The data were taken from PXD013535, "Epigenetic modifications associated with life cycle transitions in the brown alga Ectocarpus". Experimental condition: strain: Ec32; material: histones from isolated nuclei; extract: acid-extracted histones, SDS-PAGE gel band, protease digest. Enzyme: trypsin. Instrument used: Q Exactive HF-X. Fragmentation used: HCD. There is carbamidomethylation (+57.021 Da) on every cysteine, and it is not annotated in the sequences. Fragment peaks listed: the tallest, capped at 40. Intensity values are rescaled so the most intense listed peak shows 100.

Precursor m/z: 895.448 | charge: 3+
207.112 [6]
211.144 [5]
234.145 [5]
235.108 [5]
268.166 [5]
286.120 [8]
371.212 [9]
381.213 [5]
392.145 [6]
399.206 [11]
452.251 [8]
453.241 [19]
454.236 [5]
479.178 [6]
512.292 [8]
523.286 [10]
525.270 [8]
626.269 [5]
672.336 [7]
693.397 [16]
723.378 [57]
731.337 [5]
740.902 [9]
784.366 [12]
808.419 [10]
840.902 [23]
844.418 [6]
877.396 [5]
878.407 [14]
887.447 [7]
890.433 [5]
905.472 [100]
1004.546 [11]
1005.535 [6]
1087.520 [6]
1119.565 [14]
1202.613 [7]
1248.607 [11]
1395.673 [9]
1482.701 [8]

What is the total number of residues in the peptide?
25 residues.

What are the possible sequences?
LPGMLSFKDNVSFEDVPN[Deamidated]GLAAFSK (secure, 99%)

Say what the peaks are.
234.15 [y(2)] | 381.21 [y(3)] | 452.25 [y(4)] | 523.29 [y(5)] | 693.40 [y(7)] | 808.42 [y(8)] | 905.47 [y(9)] | 453.24 [y(9)^2] | 1004.55 [y(10)] | 1119.57 [y(11)] | 1248.61 [y(12)] | 1395.67 [y(13)] | 1482.70 [y(14)] | 211.14 [b(2)] | 268.17 [b(3)] | 399.21 [b(4)] | 512.29 [b(5)] | 1202.61 [b(11)] | 840.90 [b(15)^2] | 890.43 [b(16)^2] | 371.21 [a(4)] | 207.11 [internal SF-CO] | 235.11 [internal SF] | 286.12 [internal PGM] | 392.15 [internal FED] | 479.18 [internal SFED] | 525.27 [internal PN[Deamidated]GLAA]

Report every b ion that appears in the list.
b2, b3, b4, b5, b11, b15 and b16.